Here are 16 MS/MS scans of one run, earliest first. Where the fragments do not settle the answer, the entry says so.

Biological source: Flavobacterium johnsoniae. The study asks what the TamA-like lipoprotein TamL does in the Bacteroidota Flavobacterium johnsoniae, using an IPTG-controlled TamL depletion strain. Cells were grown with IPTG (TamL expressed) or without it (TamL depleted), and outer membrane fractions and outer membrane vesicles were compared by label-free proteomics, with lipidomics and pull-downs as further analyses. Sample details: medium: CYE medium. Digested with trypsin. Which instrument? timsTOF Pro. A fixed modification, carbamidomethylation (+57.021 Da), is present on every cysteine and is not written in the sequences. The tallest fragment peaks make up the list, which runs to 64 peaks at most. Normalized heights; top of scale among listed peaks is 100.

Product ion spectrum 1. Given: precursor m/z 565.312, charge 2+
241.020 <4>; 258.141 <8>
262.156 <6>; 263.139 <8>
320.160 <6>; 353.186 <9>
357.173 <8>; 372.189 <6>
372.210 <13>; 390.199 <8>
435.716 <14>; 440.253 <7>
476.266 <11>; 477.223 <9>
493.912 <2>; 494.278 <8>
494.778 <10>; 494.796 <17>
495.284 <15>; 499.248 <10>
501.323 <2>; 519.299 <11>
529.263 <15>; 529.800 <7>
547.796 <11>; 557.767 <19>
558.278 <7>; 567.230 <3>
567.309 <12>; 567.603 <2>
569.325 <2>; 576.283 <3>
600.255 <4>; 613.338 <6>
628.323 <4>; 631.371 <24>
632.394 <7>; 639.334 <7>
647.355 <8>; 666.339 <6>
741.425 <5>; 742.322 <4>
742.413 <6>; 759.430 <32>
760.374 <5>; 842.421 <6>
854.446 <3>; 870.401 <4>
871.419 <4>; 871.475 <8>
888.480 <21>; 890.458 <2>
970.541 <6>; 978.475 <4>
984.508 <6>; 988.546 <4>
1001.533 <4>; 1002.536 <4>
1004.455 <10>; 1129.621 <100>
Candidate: AAVEQLKENK
Confidence in the match: 0.95
Formula: C48H84N14O17; Monoisotopic mass: 1128.6139 Da; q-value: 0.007; From protein: NADP-dependent 3-hydroxy acid dehydrogenase YdfG (SAMN05444388_11671, A0A1M5VA69); Neutral mass: 1128.609 Da
Interpreted peaks: prec at 1129.621, y6 at 759.430, y5 at 631.371, y7 at 888.480, b5 at 499.248, y8²⁺ iso1 at 494.778, b4-H2O at 353.186, y8²⁺ at 494.278, y3 at 390.199, y9²⁺ at 529.800, y6-NH3 at 742.413, y3-H2O at 372.189, y6-H2O at 741.425

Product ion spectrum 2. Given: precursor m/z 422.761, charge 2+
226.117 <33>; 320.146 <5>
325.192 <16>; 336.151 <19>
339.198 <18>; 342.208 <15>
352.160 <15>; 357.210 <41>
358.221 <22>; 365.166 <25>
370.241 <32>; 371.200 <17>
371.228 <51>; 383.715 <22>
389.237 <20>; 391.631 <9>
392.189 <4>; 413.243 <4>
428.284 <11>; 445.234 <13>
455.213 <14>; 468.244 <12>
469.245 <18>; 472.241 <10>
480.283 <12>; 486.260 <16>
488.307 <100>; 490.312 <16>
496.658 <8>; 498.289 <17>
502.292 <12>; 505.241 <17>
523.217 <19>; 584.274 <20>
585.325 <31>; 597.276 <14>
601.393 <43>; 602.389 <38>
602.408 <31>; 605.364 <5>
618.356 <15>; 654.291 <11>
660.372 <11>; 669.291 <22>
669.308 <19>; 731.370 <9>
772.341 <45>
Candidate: no confident match
Neutral mass: 843.507 Da

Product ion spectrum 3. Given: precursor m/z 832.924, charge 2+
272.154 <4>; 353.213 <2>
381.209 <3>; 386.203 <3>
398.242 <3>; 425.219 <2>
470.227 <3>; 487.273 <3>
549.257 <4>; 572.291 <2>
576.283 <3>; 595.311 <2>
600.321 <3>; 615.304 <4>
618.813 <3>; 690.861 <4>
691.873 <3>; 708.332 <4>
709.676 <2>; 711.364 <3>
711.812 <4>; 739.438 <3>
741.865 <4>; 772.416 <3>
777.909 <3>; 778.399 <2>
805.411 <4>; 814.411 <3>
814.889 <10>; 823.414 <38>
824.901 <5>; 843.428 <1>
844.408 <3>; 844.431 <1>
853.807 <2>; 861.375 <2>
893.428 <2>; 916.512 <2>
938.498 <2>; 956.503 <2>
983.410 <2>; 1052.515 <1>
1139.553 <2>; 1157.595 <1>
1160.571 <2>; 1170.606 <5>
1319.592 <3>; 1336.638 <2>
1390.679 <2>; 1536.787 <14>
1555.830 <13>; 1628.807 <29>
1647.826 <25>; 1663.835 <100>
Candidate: not identified
Neutral mass: 1663.833 Da

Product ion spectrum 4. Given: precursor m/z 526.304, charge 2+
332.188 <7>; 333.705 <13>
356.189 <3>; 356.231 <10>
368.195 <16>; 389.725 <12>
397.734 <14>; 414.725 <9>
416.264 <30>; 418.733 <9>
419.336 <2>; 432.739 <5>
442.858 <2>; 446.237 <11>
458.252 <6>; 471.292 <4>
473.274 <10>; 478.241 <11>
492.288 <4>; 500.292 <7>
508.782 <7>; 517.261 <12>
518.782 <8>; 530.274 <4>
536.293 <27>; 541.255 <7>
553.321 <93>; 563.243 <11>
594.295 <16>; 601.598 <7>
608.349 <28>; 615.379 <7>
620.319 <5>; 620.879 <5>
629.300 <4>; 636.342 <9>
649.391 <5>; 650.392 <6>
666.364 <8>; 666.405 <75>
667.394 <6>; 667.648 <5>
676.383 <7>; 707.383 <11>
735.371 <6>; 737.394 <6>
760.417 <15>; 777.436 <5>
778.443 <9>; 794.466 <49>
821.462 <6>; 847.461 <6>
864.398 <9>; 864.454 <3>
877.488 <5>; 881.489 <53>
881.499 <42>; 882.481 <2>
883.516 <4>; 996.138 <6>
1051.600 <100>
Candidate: unidentified
Neutral mass: 1050.593 Da

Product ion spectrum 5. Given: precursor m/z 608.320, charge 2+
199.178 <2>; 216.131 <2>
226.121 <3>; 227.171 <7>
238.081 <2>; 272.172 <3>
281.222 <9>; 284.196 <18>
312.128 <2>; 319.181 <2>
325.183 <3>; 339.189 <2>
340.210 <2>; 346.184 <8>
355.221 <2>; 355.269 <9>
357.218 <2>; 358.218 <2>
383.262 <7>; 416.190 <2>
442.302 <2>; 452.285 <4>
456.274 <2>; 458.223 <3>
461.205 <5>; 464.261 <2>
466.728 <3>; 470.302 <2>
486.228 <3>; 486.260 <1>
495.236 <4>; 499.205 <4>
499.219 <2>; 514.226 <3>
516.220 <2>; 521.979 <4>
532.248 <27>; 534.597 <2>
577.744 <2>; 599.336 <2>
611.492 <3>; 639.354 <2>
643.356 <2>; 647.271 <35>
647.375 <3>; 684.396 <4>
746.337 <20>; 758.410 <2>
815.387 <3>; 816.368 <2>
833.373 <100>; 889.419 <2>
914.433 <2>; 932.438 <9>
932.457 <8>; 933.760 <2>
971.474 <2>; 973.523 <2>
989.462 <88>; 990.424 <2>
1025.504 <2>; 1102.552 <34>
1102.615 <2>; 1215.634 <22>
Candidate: none found
Neutral mass: 1214.625 Da

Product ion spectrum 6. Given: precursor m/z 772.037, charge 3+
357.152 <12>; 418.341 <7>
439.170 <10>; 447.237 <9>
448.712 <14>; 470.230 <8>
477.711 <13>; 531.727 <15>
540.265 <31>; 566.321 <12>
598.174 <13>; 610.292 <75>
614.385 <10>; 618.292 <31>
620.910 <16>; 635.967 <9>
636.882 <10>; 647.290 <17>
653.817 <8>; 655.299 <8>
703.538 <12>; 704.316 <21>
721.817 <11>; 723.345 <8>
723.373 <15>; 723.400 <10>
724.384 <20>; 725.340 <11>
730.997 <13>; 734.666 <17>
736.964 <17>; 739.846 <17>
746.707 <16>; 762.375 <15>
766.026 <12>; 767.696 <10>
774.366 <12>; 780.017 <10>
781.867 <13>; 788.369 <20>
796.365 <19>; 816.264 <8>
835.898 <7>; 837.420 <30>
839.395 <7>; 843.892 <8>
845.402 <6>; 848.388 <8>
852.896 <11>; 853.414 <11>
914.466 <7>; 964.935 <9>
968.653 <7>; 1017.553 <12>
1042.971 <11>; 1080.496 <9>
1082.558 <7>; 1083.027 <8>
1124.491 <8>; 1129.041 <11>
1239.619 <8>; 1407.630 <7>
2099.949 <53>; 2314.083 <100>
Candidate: unassigned
Neutral mass: 2313.089 Da

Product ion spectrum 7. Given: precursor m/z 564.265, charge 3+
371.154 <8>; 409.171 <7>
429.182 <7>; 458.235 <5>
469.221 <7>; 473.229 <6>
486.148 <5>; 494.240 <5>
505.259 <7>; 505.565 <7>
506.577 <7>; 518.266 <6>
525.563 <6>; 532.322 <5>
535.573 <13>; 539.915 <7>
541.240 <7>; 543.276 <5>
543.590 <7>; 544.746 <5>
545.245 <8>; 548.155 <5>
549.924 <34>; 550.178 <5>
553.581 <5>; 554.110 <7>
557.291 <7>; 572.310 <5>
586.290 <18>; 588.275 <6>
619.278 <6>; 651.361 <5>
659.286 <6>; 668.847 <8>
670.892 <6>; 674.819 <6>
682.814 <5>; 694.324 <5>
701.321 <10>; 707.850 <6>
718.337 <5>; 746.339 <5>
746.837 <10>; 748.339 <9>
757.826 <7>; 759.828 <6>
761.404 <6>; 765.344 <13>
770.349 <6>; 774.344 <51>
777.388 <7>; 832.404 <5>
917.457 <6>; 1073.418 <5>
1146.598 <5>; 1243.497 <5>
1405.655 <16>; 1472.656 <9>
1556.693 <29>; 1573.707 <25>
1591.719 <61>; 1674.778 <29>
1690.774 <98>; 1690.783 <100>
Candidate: no peptide assigned
Neutral mass: 1689.773 Da

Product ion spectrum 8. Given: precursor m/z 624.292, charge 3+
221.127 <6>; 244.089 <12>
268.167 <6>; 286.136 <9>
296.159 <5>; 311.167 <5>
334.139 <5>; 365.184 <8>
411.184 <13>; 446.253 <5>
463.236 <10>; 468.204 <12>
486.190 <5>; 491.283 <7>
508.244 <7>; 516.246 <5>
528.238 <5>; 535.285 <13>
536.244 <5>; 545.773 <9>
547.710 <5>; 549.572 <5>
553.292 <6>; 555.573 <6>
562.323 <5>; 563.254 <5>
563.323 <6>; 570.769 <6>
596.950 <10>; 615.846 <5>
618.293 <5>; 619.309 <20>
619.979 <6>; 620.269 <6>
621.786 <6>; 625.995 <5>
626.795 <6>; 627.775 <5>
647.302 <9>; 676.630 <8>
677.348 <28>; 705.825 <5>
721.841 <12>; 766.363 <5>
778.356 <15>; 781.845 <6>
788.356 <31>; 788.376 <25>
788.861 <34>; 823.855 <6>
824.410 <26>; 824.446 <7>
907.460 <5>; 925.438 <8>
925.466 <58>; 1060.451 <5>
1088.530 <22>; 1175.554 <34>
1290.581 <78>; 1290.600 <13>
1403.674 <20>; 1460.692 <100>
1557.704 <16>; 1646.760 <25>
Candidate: not identified
Neutral mass: 1869.854 Da

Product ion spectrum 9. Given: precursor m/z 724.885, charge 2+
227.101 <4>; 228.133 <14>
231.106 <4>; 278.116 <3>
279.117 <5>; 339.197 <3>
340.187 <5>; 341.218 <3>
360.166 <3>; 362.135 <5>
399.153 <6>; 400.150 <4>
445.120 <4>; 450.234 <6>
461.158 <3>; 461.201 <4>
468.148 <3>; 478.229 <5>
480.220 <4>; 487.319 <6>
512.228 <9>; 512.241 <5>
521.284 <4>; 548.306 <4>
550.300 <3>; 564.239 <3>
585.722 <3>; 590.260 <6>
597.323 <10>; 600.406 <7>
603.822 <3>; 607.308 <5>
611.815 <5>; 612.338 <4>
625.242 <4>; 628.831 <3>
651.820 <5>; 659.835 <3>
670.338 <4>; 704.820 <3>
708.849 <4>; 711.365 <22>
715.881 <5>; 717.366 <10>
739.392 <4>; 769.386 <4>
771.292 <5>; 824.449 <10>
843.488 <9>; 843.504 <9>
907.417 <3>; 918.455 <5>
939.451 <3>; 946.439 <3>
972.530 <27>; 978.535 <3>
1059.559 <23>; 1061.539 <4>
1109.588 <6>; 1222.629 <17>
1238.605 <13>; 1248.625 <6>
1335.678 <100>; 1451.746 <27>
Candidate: none found
Neutral mass: 1447.755 Da
Part of the spectrum fits: INYSEENLNLIK, 2+, precursor 725.38. Ions: b2 at 228.133, b4 at 478.229, y5 at 600.406, y7 at 843.488, y8 at 972.530, y10 at 1222.629

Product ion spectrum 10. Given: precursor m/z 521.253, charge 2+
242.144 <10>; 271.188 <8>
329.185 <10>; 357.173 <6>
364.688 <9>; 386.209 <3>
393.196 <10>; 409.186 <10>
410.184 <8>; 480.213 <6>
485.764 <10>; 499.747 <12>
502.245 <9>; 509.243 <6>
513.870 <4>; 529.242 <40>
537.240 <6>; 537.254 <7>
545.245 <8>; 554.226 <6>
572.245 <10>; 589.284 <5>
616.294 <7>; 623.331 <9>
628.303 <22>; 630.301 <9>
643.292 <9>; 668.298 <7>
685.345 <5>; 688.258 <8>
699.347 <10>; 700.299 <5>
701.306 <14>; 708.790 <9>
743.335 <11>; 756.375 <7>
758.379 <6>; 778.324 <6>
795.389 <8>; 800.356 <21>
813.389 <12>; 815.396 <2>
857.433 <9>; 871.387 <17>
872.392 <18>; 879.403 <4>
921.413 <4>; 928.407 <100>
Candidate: none found
Neutral mass: 1040.491 Da

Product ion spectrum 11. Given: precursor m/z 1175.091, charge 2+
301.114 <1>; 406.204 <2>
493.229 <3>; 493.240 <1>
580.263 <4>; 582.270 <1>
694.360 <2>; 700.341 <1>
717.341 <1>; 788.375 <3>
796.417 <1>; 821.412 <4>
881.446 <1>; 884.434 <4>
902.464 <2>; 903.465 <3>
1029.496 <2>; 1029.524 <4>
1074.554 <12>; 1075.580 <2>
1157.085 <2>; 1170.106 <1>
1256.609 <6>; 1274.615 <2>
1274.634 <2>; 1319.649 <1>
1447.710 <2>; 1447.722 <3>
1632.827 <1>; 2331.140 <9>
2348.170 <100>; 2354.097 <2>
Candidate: none found
Neutral mass: 2348.167 Da
Part of the spectrum fits: NTTSALEAIQGSTPGVQISSSSGR, 2+, precursor 1174.58. Ions: y4 at 406.204, y5 at 493.240, b7 at 717.341, b8 at 788.375, y8 at 821.412, b10 at 1029.524, y11 at 1074.554, b13 at 1274.615, y14 at 1319.649, y15 at 1447.710

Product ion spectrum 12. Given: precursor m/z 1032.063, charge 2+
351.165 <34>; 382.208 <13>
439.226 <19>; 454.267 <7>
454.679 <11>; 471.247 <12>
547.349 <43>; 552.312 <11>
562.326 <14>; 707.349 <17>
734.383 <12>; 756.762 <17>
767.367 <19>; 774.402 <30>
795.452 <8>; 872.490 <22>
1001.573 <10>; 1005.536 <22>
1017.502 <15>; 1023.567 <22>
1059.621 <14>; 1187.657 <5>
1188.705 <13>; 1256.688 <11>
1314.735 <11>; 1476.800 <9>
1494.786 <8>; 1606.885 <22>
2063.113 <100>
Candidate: unidentified
Neutral mass: 2062.111 Da

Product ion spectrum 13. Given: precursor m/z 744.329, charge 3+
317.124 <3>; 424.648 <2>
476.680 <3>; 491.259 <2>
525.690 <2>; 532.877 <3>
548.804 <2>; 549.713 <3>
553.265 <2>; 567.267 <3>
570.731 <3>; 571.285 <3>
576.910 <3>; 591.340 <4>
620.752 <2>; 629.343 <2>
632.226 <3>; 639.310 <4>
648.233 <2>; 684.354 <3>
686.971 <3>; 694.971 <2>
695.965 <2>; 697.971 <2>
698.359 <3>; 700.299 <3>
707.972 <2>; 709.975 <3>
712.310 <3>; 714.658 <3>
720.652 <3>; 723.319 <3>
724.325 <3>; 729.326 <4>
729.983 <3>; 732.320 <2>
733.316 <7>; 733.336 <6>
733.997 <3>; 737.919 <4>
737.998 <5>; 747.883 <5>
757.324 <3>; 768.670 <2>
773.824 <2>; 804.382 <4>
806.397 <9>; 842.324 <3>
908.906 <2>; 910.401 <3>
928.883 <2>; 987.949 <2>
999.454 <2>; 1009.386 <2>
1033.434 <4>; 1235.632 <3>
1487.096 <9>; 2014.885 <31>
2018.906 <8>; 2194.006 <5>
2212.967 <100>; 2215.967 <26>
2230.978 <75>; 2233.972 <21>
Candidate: unidentified
Neutral mass: 2229.965 Da

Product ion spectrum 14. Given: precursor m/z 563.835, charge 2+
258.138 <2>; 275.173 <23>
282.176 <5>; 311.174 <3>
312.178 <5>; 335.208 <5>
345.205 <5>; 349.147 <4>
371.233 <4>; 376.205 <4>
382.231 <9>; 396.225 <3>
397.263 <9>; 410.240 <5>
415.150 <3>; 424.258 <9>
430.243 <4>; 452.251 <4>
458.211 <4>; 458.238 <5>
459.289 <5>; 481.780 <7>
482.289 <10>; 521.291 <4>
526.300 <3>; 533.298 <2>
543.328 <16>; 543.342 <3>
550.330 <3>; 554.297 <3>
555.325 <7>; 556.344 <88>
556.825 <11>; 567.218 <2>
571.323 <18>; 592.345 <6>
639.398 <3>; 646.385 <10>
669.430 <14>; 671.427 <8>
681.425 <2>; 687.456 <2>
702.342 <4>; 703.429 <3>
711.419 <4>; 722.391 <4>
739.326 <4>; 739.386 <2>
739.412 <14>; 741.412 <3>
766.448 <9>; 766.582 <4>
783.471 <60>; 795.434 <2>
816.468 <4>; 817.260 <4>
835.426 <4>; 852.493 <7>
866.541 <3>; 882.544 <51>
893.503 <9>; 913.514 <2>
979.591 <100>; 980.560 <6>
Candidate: none found
Neutral mass: 1125.655 Da

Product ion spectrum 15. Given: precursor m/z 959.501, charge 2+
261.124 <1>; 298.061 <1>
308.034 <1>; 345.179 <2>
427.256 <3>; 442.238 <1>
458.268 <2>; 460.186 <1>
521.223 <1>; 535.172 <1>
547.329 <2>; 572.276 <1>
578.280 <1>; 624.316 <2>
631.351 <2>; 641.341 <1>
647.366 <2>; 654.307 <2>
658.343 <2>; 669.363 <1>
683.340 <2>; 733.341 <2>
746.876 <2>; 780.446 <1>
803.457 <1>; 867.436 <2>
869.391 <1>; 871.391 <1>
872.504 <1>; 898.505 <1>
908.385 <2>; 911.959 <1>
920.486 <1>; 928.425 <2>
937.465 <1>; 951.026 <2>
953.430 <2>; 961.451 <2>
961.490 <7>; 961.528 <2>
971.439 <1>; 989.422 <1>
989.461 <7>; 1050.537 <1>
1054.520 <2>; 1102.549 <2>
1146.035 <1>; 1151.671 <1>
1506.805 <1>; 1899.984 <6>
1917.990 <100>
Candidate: none found
Neutral mass: 1916.987 Da

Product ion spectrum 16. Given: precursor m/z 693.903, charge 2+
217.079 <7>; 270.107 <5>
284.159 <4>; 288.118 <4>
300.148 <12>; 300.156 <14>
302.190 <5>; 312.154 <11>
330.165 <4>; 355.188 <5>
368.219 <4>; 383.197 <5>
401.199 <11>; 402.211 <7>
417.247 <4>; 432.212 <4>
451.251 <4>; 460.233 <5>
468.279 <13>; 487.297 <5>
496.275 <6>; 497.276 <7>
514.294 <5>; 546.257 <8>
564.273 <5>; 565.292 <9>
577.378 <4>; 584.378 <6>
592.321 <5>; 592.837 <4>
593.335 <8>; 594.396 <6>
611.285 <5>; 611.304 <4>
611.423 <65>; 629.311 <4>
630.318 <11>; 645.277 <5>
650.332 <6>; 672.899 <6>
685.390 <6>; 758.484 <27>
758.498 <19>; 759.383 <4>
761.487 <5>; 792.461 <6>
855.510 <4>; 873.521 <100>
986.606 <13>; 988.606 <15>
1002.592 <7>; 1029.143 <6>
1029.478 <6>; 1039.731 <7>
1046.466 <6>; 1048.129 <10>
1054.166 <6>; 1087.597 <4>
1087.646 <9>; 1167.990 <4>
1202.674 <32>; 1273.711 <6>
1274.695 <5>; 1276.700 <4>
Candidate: none found
Neutral mass: 1385.791 Da